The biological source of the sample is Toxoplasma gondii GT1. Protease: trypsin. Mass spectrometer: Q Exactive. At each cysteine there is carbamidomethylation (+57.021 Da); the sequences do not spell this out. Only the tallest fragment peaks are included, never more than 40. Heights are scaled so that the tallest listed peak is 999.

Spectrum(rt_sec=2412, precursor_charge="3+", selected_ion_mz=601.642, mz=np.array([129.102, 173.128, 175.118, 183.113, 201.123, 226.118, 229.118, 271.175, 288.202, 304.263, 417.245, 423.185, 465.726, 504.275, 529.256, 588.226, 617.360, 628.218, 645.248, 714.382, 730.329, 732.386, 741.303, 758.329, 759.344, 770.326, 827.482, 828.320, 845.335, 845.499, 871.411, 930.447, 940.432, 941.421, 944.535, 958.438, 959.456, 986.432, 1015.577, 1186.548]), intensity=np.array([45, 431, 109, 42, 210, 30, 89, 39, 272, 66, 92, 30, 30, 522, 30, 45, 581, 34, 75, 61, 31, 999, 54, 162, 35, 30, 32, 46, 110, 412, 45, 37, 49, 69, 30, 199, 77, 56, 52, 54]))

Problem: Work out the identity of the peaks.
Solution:
y(1) +R: 175.118
y(2) +I: 288.202
y(3) +E: 417.245
y(4) +S: 504.275
y(5) +L: 617.360
y(6) +D: 732.386
y(9) +GLL: 1015.577
b(2) +TV: 201.123
b(8)++: 423.185
b(9) +L: 958.438
b(11) +LD: 1186.548
y(2)-NH3: 271.175
y(6)-H2O: 714.382
b(2)-H2O: 183.113
b(7)-H2O: 770.326
b(9)-H2O: 940.432
b(9)-NH3: 941.421
a(2): 173.128
a(9): 930.447
LD internal: 229.118

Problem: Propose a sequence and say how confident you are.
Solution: TVDKDNDGLLDLSEIR, probability 99%

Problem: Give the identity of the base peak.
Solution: The ion y(6) accounts for m/z 732.386: the last 6 residues (DLSEIR), charge 1+.